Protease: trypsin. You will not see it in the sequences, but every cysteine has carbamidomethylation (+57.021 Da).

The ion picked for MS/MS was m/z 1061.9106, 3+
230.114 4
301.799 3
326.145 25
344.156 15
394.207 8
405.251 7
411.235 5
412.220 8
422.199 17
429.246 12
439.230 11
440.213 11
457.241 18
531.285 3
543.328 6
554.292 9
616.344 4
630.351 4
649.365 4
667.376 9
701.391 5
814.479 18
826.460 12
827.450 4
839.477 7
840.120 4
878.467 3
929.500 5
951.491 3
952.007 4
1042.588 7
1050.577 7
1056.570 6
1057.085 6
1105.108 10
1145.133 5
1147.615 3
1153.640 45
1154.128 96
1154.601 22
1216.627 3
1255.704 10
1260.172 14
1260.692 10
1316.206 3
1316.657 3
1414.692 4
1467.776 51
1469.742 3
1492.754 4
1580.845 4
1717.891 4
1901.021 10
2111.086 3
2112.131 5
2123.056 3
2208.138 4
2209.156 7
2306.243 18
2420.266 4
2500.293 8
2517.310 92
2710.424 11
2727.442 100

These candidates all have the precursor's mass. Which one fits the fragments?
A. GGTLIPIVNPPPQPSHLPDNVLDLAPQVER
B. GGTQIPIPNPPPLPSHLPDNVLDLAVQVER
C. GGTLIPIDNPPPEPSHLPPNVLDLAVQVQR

Option B. How many b and y ions does each candidate match? 1 for A, 25 for B and 0 for C.

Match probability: 0.99
Interpreted peaks:
| m/z | ion |
|---|---|
| 230.11 | internal-TQ |
| 326.15 | b4-H2O |
| 344.16 | b4 |
| 429.25 | a5 |
| 439.23 | b5-H2O |
| 440.21 | b5-NH3 |
| 457.24 | b5 |
| 531.29 | y4 |
| 554.29 | b6 |
| 616.34 | internal-PIPNPP |
| 630.35 | y5 |
| 649.37 | b7-H2O |
| 667.38 | b7 |
| 701.39 | y6 |
| 814.48 | y7 |
| 878.47 | b9 |
| 929.50 | y8 |
| 951.49 | y17(2+) |
| 1042.59 | y9 |
| 1056.57 | y19(2+) |
| 1105.11 | y20(2+) |
| 1145.13 | y21-NH3(2+) |
| 1153.64 | y21(2+) |
| 1255.70 | y11 |
| 1467.78 | y13 |
| 1580.85 | y14 |
| 1717.89 | y15 |
| 2112.13 | y19 |
| 2209.16 | y20 |
| 2306.24 | y21 |
| 2420.27 | y22 |
| 2500.29 | y23-NH3 |
| 2517.31 | y23 |
| 2710.42 | y25-NH3 |
| 2727.44 | y25 |